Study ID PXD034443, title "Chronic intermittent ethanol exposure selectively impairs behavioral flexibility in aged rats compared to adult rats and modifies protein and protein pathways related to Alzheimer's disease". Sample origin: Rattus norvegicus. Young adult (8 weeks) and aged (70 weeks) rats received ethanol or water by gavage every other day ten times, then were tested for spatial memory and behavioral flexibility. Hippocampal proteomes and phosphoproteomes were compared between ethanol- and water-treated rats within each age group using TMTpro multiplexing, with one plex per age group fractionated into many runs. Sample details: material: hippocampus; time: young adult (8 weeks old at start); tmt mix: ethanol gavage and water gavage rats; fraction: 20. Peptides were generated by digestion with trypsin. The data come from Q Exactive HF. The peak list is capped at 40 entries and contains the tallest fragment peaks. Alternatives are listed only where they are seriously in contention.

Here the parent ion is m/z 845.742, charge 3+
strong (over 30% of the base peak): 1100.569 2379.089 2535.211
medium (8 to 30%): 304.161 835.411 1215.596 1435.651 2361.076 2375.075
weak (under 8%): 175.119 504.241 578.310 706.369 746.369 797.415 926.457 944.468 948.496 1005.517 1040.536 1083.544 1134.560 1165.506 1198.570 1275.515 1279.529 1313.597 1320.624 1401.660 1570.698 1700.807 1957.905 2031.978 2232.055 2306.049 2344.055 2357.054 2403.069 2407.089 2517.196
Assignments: y1 175.119, y2 304.161, y4 504.241, y6 746.369, y9 1100.569, y10 1215.596, y12 1401.660, y15 1700.807, y17 1957.905, b3 578.310, b4 706.369, b5 835.411, b6 948.496, b7 1005.517, b8 1134.560, b10 1320.624, b11 1435.651, b16 2031.978, b18 2232.055, y9-NH3 1083.544, y10-NH3 1198.570, y11-NH3 1313.597, y14-NH3 1570.698, b19-NH3 2344.055, precursor 2535.211
Candidates:
1) (+304.21)-GSEQELGEADDPTRLEAEER 0.99
PTMs: a TMTpro tag on the N-terminus; Formula: C97[13C]7H168N28[15N]2O43; Matched intensity: 69%; From protein: Capping protein inhibiting regulator of actin dynamics (Cracd, A0ABK0LCY4); Species: Rattus norvegicus; Observed mass: 2534.204 Da